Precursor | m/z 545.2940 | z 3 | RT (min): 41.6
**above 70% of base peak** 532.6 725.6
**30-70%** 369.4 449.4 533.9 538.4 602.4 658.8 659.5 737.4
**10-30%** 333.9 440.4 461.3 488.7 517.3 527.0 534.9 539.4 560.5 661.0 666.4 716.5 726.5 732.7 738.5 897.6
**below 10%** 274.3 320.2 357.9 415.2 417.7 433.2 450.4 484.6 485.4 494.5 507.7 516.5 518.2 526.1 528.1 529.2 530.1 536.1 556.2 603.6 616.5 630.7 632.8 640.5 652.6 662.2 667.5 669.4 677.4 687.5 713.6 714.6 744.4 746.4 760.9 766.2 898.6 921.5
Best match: HEASLQAPSPGALLSR
Probability correct: 99%
Chemical formula: C70H116N22O23
Error: +1.1 ppm
Bonds covered: 5 of 15
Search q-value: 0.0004
From protein: Mitogen-activated protein kinase-binding protein 1 (MAPKBP1, O60336)
Location: 1208-1223
Assigned peaks:
320.2  b3-H2O
333.9  b6++
369.4  b7++
440.4  y9-H2O++
449.4  y9++
461.3  b9++
538.4  b5 or b11++
616.5  y6
630.7  b13++
666.4  b6
667.5  b6 isotope
713.6  y7
714.6  y7 isotope
737.4  b7
738.5  b7 isotope
897.6  y9
898.6  y9 isotope
921.5  b9

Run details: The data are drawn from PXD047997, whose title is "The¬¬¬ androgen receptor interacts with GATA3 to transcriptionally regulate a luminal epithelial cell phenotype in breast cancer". In terms of species, the sample is from Homo sapiens. The sample was digested using trypsin. Data were collected with CID fragmentation on LTQ Orbitrap Velos. The fragment scans are low resolution (about ±0.5 m/z).